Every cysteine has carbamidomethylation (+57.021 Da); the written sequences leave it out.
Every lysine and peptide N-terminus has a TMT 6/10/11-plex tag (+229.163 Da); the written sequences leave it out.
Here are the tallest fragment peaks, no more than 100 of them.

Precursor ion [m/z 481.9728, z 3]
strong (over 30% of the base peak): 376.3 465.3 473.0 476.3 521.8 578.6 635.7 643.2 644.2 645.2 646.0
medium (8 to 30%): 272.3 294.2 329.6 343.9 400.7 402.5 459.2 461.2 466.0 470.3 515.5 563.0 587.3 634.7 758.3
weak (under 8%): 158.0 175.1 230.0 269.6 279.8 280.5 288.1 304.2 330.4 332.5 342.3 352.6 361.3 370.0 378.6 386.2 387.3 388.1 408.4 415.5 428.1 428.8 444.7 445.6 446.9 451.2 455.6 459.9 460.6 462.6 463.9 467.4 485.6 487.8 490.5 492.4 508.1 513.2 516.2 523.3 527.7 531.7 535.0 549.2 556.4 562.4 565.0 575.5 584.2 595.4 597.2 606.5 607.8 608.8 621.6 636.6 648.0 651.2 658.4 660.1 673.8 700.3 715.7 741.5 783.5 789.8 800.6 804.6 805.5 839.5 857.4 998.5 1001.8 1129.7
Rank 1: KVNEILNR (firm)
Error: -0.6 ppm
Intensity explained: 53%
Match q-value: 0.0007
Protein: Coiled-coil domain-containing protein 25 (CCDC25, Q86WR0)
Protein positions: 125-132
Order not fixed by the main ion series: none
Matched peaks: y(5) (644.2), prec-H2O+++ (476.3), b(7)++ (635.7), b(4)++ (465.3), y(5) M+1 (645.2), b(5)++ (521.8), b(6)++ (578.6), b(2)++ (343.9), b(1) (587.3), y(6) (758.3), b(3)++ (400.7), y(4) (515.5), b(1)++ (294.2), y(7) (857.4), y(1) (175.1), a(2) (658.4)

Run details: Source species: Homo sapiens. Recorded for this sample: fraction: 18. The enzyme used for digestion was trypsin. Mass spectrometer Orbitrap Fusion Lumos, fragmentation CID. MS2 resolution: low (0.5 m/z tolerance).